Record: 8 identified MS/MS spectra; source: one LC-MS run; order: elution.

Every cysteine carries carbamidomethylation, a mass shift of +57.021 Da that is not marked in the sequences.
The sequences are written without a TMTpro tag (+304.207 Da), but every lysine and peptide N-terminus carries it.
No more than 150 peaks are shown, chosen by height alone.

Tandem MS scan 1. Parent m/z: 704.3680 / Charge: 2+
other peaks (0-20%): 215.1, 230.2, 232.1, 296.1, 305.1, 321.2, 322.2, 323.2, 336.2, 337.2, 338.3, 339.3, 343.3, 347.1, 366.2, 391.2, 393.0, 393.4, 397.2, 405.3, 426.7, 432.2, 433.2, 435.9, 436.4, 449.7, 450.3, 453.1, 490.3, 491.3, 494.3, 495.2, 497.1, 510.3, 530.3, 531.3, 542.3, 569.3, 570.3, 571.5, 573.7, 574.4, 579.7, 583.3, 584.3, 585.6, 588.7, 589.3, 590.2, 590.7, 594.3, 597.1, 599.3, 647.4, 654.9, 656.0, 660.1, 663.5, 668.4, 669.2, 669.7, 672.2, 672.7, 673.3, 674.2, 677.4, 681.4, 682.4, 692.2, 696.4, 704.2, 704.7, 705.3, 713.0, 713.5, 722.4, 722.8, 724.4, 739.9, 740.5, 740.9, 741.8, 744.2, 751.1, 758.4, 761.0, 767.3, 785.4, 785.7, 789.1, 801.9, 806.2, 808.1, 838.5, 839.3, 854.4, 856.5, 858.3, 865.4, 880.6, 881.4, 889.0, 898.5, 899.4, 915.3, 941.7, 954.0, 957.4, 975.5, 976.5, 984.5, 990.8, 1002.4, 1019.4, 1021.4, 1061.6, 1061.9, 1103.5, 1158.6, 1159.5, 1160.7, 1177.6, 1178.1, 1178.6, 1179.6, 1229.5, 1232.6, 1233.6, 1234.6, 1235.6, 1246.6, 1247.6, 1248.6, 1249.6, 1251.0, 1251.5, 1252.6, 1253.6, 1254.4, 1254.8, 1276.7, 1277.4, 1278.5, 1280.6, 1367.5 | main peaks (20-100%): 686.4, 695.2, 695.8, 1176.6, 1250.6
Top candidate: QHNTLYDGR
Confidence: 99%
Molecular formula: C54[13C]7H95N17[15N]2O19
Precursor mass error: -0.9 ppm
From protein: glycerophosphodiester phosphodiesterase (KY5_1352c, A0A291Q3N0)
Position in protein: 165-173
Explained peaks: 232.1 y2, 433.2 b1, 510.3 y4, 570.3 b2, 695.2 parent-H2O 2+, 724.4 y6, 785.4 b4, 838.5 y7, 839.3 y7 M+1, 898.5 b5, 899.4 b5 M+1, 975.5 y8, 976.5 y8 M+1, 1061.6 b6, 1158.6 b7-H2O, 1159.5 b7-NH3, 1160.7 b7-NH3 M+1, 1176.6 b7, 1177.6 b7 M+1, 1233.6 b8, 1234.6 b8 M+1

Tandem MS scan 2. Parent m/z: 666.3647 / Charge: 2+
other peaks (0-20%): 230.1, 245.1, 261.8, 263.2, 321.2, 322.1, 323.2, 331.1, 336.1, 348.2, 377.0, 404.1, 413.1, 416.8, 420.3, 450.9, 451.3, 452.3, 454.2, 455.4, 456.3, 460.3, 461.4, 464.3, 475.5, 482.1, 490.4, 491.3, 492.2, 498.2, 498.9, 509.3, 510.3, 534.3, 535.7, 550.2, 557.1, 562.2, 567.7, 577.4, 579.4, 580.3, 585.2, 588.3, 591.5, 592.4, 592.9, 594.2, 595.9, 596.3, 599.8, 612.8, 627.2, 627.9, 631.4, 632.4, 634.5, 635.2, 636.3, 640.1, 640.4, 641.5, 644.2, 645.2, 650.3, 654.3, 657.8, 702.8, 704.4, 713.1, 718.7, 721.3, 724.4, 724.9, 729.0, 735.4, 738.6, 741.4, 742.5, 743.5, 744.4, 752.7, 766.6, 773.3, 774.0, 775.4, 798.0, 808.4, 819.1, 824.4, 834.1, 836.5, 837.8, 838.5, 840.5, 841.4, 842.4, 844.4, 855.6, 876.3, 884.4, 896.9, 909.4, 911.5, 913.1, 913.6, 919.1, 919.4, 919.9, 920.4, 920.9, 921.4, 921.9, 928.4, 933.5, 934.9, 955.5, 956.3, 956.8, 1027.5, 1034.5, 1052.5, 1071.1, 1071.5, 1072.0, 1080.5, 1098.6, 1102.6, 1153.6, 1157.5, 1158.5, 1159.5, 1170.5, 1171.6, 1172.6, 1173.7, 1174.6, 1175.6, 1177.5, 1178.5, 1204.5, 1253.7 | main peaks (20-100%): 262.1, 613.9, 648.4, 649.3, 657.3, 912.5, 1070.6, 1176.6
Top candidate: DHALTLDSR
Confidence: 99%
Molecular formula: C50[13C]7H95N15[15N]2O19
Precursor mass error: -1.3 ppm
From protein: AB hydrolase-1 domain-containing protein (KY5_7690c, A0A291QMC4)
Position in protein: 253-261
Explained peaks: 262.1 y2, 420.3 b1, 657.3 parent-H2O 2+, 741.4 b4, 912.5 y8, 955.5 b6, 956.3 b6 M+1, 1052.5 b7-H2O, 1070.6 b7, 1157.5 b8, 1158.5 b8 M+1

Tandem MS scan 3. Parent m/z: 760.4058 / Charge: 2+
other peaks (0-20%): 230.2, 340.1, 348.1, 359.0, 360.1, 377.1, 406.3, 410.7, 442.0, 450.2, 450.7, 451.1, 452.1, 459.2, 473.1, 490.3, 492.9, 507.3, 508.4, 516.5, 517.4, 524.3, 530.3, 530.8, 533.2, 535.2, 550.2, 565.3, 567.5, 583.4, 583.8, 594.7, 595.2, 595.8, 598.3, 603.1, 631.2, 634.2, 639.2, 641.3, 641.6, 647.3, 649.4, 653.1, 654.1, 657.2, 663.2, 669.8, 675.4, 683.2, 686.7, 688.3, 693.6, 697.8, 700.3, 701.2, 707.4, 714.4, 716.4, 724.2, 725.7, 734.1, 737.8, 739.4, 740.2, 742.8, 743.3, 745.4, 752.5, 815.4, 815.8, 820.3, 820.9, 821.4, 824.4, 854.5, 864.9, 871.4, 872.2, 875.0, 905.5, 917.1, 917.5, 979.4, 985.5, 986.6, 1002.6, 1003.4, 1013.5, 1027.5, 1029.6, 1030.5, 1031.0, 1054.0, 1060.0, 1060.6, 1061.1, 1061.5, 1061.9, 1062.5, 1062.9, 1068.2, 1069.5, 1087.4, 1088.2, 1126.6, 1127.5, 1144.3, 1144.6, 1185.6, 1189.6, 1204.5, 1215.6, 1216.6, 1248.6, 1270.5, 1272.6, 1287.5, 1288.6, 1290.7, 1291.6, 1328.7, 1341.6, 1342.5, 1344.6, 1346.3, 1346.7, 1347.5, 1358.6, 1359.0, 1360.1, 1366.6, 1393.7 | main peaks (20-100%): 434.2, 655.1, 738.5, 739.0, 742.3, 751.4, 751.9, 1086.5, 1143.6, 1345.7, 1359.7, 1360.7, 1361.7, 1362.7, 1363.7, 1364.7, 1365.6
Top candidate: ETNNGPLISDR
Confidence: 99%
Molecular formula: C57[13C]7H107N17[15N]2O23
Precursor mass error: +0.5 ppm
From protein: Penicillin amidase (KY5_3385c, A0A291QA90)
Position in protein: 436-446
Explained peaks: 360.1 y3-NH3, 377.1 y3, 406.3 a1, 434.2 b1, 490.3 y4, 507.3 a2, 535.2 b2, 631.2 b3-H2O, 649.4 b3, 700.3 y6, 701.2 y6 M+1, 745.4 b4-H2O, 751.4 parent-H2O 2+, 820.3 b5, 854.5 y8-NH3, 871.4 y8, 917.5 b6, 985.5 y9, 986.6 y9 M+1, 1013.5 b7-NH3, 1030.5 b7, 1069.5 y10-NH3, 1086.5 y10, 1087.4 y10 M+1, 1126.6 b8-NH3, 1127.5 b8-NH3 M+1, 1143.6 b8, 1328.7 b10-NH3, 1345.7 b10

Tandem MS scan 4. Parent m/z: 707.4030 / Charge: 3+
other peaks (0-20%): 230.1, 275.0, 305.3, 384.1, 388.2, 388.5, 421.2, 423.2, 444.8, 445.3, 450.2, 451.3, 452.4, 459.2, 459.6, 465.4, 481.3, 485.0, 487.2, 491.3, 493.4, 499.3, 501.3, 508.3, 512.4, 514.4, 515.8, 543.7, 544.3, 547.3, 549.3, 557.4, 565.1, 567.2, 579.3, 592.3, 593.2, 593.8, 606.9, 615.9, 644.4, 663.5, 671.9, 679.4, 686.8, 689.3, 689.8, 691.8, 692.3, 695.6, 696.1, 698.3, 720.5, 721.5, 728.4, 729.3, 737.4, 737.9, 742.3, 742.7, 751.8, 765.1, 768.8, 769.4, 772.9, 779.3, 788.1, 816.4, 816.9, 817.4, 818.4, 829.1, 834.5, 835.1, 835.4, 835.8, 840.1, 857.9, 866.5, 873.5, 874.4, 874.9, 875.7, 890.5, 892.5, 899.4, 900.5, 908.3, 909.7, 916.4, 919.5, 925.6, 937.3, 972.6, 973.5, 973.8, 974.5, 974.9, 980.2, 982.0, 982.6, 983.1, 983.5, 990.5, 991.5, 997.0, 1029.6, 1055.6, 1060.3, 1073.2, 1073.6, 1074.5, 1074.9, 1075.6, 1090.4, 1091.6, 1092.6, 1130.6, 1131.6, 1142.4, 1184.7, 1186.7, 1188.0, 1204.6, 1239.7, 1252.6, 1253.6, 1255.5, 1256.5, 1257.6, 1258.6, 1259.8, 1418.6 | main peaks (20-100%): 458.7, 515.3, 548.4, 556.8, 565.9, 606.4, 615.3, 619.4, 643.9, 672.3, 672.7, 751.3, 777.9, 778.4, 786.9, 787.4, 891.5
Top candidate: TGSASAHLTVGNTAPK
Confidence: 99%
Molecular formula: C79[13C]14H156N22[15N]4O29
Precursor mass error: -0.5 ppm
From protein: Cytochrome (KY5_6931, A0A291QJP6)
Position in protein: 572-587
Explained peaks: 451.3 y1, 452.4 y1 M+1, 458.7 b7 2+, 515.3 b8 2+, 548.4 y2, 549.3 y2 M+1, 556.8 b9-H2O 2+, 565.9 b9 2+, 606.4 b10-H2O 2+, 615.3 b10 2+, 619.4 y3, 643.9 b11 2+, 720.5 y4, 721.5 y4 M+1, 742.7 b13-H2O 2+ or b13-NH3 2+, 751.8 b13 2+, 777.9 b14-H2O 2+, 786.9 b14 2+, 817.4 y5-NH3, 834.5 y5, 873.5 y6-H2O, 891.5 y6, 892.5 y6 M+1, 916.4 b7, 990.5 y7, 991.5 y7 M+1, 1029.6 b8, 1073.6 y8-H2O, 1091.6 y8, 1092.6 y8 M+1, 1204.6 y9

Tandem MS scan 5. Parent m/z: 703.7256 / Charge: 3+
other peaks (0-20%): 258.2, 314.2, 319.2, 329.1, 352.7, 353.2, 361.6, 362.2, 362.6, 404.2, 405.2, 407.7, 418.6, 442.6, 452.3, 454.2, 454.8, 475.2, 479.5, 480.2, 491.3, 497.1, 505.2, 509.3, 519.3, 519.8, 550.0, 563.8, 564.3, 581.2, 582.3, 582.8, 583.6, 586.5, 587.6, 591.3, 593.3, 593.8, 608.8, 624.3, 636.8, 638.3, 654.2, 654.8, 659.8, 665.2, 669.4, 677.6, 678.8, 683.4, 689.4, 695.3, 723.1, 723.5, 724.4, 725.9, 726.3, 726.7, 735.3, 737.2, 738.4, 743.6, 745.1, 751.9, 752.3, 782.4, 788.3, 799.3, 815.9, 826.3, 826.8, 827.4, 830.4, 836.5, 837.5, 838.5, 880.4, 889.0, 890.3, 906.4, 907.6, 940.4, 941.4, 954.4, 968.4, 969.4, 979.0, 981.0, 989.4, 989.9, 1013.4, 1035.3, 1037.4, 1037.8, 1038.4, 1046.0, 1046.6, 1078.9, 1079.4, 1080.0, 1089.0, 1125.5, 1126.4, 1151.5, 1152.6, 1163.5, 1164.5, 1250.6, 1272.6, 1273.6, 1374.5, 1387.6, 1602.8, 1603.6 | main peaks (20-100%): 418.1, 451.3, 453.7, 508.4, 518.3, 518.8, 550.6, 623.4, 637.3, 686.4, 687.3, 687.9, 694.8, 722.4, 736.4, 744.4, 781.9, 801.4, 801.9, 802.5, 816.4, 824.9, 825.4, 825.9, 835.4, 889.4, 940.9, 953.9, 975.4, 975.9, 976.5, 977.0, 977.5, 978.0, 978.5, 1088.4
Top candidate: FRDYAPAFTLDGK
Confidence: 99%
Molecular formula: C86[13C]14H151N19[15N]4O26
Precursor mass error: -0.1 ppm
From protein: Tricorn protease homolog (KY5_2665c, A0A291Q885)
Position in protein: 472-484
Explained peaks: 362.2 b3 2+, 451.3 y1, 491.3 y2-NH3, 508.4 y2, 509.3 y2 M+1, 591.3 b2-NH3, 623.4 y3, 624.3 y3 M+1, 637.3 b8 2+, 687.3 b9 2+, 736.4 y4, 737.2 y4 M+1, 744.4 b10 2+, 801.9 b11 2+, 830.4 b12 2+, 940.4 b5-NH3, 1125.5 b7, 1126.4 b7 M+1, 1272.6 b8

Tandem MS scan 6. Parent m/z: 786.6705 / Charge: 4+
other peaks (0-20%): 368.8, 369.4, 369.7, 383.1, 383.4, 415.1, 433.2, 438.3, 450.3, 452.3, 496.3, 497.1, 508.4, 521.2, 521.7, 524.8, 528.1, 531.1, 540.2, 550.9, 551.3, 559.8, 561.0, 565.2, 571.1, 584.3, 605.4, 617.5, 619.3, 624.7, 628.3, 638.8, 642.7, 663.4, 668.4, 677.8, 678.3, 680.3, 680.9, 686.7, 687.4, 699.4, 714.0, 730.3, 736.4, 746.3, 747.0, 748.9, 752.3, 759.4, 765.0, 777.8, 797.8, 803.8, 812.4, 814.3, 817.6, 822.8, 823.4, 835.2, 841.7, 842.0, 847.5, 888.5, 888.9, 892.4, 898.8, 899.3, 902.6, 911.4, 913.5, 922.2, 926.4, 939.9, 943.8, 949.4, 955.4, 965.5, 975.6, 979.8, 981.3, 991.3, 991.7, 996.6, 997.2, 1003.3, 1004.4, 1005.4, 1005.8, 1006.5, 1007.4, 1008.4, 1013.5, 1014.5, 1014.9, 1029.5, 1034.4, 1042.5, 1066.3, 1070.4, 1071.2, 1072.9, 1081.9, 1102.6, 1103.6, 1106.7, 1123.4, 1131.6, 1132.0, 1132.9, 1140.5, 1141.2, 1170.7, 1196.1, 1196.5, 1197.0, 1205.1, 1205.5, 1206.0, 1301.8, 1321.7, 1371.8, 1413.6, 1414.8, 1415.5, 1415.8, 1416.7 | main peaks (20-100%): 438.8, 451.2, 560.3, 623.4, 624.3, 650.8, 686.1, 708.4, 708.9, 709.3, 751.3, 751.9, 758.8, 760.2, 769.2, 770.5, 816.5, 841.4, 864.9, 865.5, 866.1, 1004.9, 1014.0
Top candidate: LLAVDPGAEEAEQTPAEPGVELDGK
Confidence: 90%
Molecular formula: C125[13C]14H225N29[15N]4O48
Precursor mass error: -0.1 ppm
From protein: DNA polymerase I (polA, A0A291Q672)
Position in protein: 307-331
Explained peaks: 368.8 y4 2+, 451.2 y1, 452.3 y1 M+1, 508.4 y2, 559.8 y8 2+, 605.4 y3-H2O, 623.4 y3, 624.3 y3 M+1, 708.9 y11 2+, 736.4 y4, 758.8 y12 2+, 816.5 b5, 817.6 b5 M+1, 823.4 y13 2+, 847.5 y5-H2O, 864.9 b14 2+, 865.5 y5, 1013.5 b17 2+, 1140.5 b20 2+, 1170.7 b9, 1415.8 y11, 1416.7 y11 M+1

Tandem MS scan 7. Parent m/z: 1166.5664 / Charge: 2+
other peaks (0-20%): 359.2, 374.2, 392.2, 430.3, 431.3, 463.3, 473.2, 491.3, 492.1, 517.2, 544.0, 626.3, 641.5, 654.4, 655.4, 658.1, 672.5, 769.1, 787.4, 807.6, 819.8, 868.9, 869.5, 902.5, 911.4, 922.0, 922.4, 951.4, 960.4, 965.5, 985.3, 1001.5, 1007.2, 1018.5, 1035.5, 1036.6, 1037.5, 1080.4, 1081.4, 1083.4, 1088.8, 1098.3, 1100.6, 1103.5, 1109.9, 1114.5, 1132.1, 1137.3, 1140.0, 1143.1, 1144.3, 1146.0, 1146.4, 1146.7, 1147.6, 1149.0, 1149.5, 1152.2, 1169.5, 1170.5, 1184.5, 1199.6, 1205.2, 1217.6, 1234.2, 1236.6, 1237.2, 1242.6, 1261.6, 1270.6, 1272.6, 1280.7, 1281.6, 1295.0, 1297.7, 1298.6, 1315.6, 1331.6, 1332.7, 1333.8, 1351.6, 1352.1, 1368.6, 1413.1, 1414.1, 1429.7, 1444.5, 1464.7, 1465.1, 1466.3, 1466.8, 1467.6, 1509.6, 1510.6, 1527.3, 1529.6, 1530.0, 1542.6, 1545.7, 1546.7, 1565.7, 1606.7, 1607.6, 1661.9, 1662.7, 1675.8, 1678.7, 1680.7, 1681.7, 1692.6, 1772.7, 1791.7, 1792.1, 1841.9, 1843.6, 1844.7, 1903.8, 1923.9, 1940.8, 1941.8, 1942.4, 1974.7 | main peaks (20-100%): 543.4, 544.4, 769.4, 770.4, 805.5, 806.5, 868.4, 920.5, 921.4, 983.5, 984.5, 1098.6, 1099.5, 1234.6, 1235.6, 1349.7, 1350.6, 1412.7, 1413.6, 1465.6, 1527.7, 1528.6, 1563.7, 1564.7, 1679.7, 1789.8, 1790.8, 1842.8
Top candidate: SVYDVDDAQDDFDLALAR
Confidence: 99%
Molecular formula: C95[13C]7H155N23[15N]2O37
Precursor mass error: -0.4 ppm
From protein: Uncharacterized protein (KY5_2592, A0A291Q758)
Position in protein: 102-119
Explained peaks: 359.2 y3, 392.2 b1, 430.3 y4, 463.3 a2, 491.3 b2, 543.4 y5, 626.3 a3, 654.4 b3, 655.4 b3 M+1, 769.4 b4, 770.4 b4 M+1, 787.4 y7-H2O, 805.5 y7, 806.5 y7 M+1, 868.4 b5, 902.5 y8-H2O, 920.5 y8, 965.5 b6-H2O, 983.5 b6, 984.5 b6 M+1, 1018.5 y9-NH3, 1035.5 y9, 1036.6 y9 M+1, 1098.6 b7, 1217.6 y11-NH3, 1234.6 y11, 1280.7 b9-NH3, 1281.6 b9-NH3 M+1, 1297.7 b9, 1298.6 b9 M+1, 1331.6 y12-H2O, 1332.7 y12-NH3, 1333.8 y12-NH3 M+1, 1349.7 y12, 1412.7 b10, 1464.7 y13, 1509.6 b11-H2O, 1510.6 b11-NH3, 1527.7 b11, 1545.7 y14-H2O, 1546.7 y14-NH3, 1563.7 y14, 1678.7 y15, 1772.7 b13-NH3, 1789.8 b13, 1841.9 y16, 1923.9 y17-NH3

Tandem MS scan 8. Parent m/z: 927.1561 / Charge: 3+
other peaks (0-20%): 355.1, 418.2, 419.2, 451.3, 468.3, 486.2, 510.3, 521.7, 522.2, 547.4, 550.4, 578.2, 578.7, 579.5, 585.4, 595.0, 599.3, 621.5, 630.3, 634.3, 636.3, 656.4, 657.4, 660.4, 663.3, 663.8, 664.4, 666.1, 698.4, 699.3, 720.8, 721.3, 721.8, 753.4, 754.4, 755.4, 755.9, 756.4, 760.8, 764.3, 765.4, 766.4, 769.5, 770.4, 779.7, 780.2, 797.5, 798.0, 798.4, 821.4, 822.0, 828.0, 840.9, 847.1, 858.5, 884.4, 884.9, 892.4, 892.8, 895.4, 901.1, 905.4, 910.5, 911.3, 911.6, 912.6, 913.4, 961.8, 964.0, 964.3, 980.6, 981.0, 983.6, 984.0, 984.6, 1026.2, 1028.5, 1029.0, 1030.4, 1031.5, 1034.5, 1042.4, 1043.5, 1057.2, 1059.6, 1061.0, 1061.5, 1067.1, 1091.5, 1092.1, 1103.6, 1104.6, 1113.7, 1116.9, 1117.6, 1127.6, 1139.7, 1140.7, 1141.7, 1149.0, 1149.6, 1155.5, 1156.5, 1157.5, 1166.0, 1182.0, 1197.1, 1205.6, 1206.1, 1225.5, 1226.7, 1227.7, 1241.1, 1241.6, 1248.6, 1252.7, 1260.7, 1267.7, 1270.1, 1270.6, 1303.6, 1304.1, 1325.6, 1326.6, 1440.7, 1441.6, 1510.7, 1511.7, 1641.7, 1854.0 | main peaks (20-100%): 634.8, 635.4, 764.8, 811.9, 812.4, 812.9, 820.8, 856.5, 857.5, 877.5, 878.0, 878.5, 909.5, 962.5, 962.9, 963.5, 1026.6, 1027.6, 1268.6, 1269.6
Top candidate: DCEDAFLLGDSLLVAPVLESGVR
Confidence: 90%
Molecular formula: C116[13C]7H200N28[15N]2O40S
Precursor mass error: +1.1 ppm
From protein: Alpha-glucosidase (KY5_1123, A0A291Q332)
Position in protein: 644-666
Explained peaks: 418.2 y4, 419.2 y4 M+1, 547.4 y5, 578.2 b7 2+, 634.8 b8 2+, 660.4 y6, 755.4 b11-H2O 2+, 764.8 b11 2+, 811.9 b12-H2O 2+, 820.8 b12 2+, 856.5 y8, 857.5 y8 M+1, 877.5 b13 2+, 895.4 b5, 909.5 y9-H2O, 962.9 b15 2+, 1026.6 y10, 1027.6 y10 M+1, 1042.4 b6, 1139.7 y11, 1155.5 b7, 1156.5 b7 M+1, 1268.6 b8, 1269.6 b8 M+1, 1325.6 b9

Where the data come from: The sample was obtained from Streptomyces formicae. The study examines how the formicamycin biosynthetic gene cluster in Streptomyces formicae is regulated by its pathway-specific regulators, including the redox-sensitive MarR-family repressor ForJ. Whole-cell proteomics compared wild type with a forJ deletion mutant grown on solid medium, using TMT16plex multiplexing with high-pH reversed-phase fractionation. Biomass from SFM agar (5 days, cellophane) lysed in SDS, chloroform/methanol precipitation, trypsin digestion in SDC, TMT16plex labelling, pooled, high-pH reversed-phase fractionation, LC-MS/MS on Orbitrap Eclipse. Sample conditions: material: whole-cell biomass; medium: SFM agar; time: 5 days growth. Peptides were generated by digestion with trypsin. Instrument: Orbitrap Eclipse (fragmentation by CID). MS2 resolution: low (0.5 m/z tolerance).